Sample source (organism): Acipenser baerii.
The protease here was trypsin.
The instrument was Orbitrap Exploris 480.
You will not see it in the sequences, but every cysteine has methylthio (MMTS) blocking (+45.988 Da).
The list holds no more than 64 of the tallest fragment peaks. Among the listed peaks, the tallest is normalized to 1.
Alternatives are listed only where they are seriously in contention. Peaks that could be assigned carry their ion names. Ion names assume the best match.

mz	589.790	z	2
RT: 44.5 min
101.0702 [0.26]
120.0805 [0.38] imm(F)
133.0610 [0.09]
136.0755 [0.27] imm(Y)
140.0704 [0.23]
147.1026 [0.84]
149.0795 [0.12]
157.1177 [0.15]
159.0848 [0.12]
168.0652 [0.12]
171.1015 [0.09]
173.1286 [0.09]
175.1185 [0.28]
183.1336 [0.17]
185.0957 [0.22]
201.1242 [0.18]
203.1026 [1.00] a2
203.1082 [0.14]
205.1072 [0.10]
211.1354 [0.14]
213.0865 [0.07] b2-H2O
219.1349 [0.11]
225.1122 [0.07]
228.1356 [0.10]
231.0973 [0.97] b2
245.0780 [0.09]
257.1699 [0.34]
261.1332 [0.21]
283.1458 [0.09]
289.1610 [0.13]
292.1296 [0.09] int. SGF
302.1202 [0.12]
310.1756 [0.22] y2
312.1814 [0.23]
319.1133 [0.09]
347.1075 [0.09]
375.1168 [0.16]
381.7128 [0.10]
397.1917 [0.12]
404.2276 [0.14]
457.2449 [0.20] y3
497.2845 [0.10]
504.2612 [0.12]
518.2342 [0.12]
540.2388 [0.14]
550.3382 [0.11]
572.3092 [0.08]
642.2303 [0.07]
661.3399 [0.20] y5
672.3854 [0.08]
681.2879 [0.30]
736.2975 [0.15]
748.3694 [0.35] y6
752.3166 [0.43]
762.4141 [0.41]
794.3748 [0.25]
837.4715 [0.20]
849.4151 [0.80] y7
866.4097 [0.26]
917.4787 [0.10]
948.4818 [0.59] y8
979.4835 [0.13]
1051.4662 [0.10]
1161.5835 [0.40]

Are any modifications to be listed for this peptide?
Negative.

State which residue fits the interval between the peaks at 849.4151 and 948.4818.
The separation is 99.0667, consistent with valine (V) at residue mass 99.0684.

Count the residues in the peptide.
10 amino acid residues.

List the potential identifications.
1. TEVTSGFFYK: 99%